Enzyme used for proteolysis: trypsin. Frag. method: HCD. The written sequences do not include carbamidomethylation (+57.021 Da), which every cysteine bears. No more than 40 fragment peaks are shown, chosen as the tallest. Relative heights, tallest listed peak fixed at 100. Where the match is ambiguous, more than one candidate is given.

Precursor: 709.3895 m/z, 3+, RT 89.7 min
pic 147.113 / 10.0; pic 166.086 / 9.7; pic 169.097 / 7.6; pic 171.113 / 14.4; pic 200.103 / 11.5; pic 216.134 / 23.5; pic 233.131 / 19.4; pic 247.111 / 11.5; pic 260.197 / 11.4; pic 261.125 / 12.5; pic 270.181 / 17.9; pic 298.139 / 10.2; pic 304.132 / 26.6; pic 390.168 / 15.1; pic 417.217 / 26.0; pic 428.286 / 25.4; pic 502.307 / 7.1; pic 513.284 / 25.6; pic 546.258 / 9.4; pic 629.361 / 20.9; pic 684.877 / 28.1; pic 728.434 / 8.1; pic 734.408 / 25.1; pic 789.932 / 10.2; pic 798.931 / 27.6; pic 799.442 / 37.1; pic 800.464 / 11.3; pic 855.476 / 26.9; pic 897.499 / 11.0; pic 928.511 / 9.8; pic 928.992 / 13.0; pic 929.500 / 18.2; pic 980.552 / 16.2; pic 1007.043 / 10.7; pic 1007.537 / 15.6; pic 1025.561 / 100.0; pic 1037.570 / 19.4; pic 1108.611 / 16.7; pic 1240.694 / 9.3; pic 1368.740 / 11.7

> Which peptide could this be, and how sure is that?
IGVM(ox)IEVGASKPEAVSNPALK, 99%

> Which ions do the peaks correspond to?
{"y1": 147.11, "int PA": 169.10, "b2": 171.11, "int SK": 216.13, "int M(ox)I-CO": 233.13, "int VM(ox)": 247.11, "y2": 260.20, "int M(ox)I": 261.13, "b3": 270.18, "int PEA": 298.14, "int GVM(ox)": 304.13, "int M(ox)IE": 390.17, "b4": 417.22, "y4": 428.29, "y10²⁺": 513.28, "y6": 629.36, "y14²⁺": 684.88, "y7": 728.43, "y15²⁺": 734.41, "y16-H2O²⁺": 789.93, "y16²⁺": 798.93, "y17²⁺": 855.48, "y9": 928.51, "y18²⁺": 928.99, "y18²⁺ iso1": 929.50, "y20²⁺": 1007.04, "y20²⁺ iso1": 1007.54, "y10": 1025.56, "y12": 1240.69, "y14": 1368.74}